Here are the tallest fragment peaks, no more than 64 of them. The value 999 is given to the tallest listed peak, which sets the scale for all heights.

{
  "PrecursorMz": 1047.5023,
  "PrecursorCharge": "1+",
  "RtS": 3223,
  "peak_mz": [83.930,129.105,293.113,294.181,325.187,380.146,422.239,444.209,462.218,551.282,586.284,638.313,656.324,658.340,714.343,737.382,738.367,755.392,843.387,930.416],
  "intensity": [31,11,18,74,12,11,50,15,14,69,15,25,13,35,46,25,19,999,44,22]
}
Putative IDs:
1. YEPPVQESV (0.99)
Monoisotopic mass: 1046.4920 Da; Matched intensity: 96%; Cleavages seen: 6 of 8; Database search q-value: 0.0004; Species: Homo sapiens; Neutral mass: 1046.495 Da; Stretches of unproven order: Y1-E2, P4-V5
Labelled peaks: y7 755.392, internal PPV 294.181, internal PPVQE 551.282, internal PPVQ 422.239, b6 714.343, b7 843.387, y6 658.340, internal PPVQES 638.313, y7-18 737.382, b8 930.416, y7-17 738.367, b2 293.113, b5 586.284, y4-18 444.209, y4 462.218, internal PVQ 325.187

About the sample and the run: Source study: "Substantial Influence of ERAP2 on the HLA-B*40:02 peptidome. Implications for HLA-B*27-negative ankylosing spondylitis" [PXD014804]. The biological material was derived from Homo sapiens. Sample details: strain: HMy2.C1R transfected with HLA-B*40:02; material: B lymphoblastoid cells; extract: HLA class I-bound peptides (W6/32 immunoaffinity, acid elution). A protease was not used on the sample before the peptides were measured. The peptide ions were fragmented by HCD; the mass spectrometer was Q Exactive.